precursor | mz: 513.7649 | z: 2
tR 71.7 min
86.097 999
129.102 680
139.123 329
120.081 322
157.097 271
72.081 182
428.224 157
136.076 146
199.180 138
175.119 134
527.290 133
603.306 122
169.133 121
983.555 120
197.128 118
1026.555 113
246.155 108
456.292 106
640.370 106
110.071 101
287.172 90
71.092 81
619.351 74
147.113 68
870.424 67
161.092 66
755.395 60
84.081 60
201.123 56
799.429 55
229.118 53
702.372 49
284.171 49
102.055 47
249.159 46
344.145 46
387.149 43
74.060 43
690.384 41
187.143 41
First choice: (carb)-IDDIVSGHK, probable
Chemical formula: C43H71N13O16 | Theoretical neutral mass: 1025.5142 Da | Precursor error: +1.0 ppm | Protein: T-complex protein 1 subunit gamma (CCT3, P49368) | Species: Homo sapiens | Measured neutral mass: 1025.515 Da
Matched peaks: {"Imm-L/I": 86.097, "a1": 129.102, "b1": 157.097, "Imm-V": 72.081, "y4": 428.224, "y5": 527.290, "y6": 640.370, "Imm-H": 110.071, "y1": 147.113, "y8": 870.424, "y7": 755.395, "Imm-K-NH3": 84.081, "internal-DI-CO": 201.123, "internal-DI": 229.118, "y2": 284.171, "internal-DDI": 344.145, "b3": 387.149}

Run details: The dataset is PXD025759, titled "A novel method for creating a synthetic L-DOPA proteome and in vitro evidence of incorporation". Sample: Homo sapiens. Proof-of-concept study creating L-DOPA-containing peptides by enzymatic tyrosinase conversion of a whole-proteome digest, to support detection of L-DOPA misincorporation into proteins. A pooled digest of untreated SH-SY5Y neuroblastoma cells was analysed unconverted and after tyrosinase conversion at three enzyme-to-peptide ratios. Recorded for this sample: strain: SH-SY5Y; material: cell lysate tryptic digest (pooled, untreated cells); treatment: tyrosinase conversion; dose: tyrosinase:peptide 2:1. Protease for the digest: trypsin. The instrument was Q Exactive.